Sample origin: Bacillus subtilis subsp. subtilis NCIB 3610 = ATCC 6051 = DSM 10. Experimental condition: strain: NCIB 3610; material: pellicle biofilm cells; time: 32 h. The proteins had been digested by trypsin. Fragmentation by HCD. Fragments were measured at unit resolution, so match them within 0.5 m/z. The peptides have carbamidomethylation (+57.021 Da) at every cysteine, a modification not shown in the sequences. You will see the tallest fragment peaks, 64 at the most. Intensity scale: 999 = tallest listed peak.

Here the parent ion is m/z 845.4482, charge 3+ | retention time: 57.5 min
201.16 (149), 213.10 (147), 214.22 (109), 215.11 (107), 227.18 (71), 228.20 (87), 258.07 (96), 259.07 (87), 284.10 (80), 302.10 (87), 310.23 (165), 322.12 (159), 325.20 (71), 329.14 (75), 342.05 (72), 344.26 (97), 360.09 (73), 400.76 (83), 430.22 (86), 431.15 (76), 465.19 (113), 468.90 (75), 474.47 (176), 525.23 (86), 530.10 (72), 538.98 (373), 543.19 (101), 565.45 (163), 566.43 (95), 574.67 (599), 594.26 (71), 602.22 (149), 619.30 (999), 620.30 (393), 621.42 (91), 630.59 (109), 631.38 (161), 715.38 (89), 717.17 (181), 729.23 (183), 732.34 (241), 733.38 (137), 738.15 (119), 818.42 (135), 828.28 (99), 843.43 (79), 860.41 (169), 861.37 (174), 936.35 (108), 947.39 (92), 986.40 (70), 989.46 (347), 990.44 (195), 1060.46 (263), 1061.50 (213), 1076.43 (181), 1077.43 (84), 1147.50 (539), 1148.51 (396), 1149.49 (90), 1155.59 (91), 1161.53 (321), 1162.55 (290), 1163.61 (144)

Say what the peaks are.
322.12 y2 +FR, 619.30 y5 +PTV, 310.23 y5^2, 732.34 y6 +I, 860.41 y7 +Q, 989.46 y8 +E, 1060.46 y9 +A, 1161.53 y10 +T, 717.17 b6, 818.42 b7 +T, 947.39 b8 +E, 1076.43 b9 +E, 538.98 b9^2, 1147.50 b10 +A, 574.67 b10^2, 630.59 b11^2 +I, 738.15 b13^2 +IT, 602.22 y5-NH3, 715.38 y6-NH3, 843.43 y7-NH3, 620.30 y5+i, 733.38 y6+i, 990.44 y8+i, 1061.50 y9+i, 1077.43 b9+i, 1148.51 b10+i, 1162.55 y10+i

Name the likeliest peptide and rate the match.
RLNGFETEEAIITAEQIPTVFR
Match probability: 99%